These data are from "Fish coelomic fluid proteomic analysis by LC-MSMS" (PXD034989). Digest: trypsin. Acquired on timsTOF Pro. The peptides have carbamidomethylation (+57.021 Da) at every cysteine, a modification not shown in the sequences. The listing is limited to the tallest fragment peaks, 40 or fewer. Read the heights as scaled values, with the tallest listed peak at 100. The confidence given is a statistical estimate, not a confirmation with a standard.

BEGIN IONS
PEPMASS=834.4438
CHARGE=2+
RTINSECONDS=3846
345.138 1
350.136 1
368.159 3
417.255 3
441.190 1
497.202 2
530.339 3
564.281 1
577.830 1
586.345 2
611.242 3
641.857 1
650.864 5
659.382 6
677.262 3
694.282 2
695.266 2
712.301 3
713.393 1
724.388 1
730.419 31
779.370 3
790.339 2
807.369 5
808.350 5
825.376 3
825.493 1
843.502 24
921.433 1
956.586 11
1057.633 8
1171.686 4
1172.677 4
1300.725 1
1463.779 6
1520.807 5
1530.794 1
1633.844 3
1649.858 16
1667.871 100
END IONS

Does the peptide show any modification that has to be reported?
No modifications to list.

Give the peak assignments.
345.138 int(ENT)
350.136 int(GYE)
368.159 b3
417.255 y3
497.202 b4
530.339 y4
577.830 y10-NH3^2+
586.345 y10^2+
611.242 b5
641.857 y11-H2O^2+
650.864 y11^2+
659.382 y5
694.282 b6-H2O
695.266 b6-NH3
713.393 y6-NH3
730.419 y6
807.369 b7-H2O
808.350 b7-NH3
825.376 b7
825.493 y7-H2O
843.502 y7
921.433 b8-NH3
956.586 y8
1057.633 y9
1171.686 y10
1300.725 y11
1463.779 y12
1520.807 y13
1667.871 precursor

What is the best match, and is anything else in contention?
FGYENTLIAEINKR 99%

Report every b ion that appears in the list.
b3, b4, b5 and b7.

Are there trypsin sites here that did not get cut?
1 (after K13).

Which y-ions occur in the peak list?
y3, y4, y5, y6, y7, y8, y9, y10, y11, y12 and y13.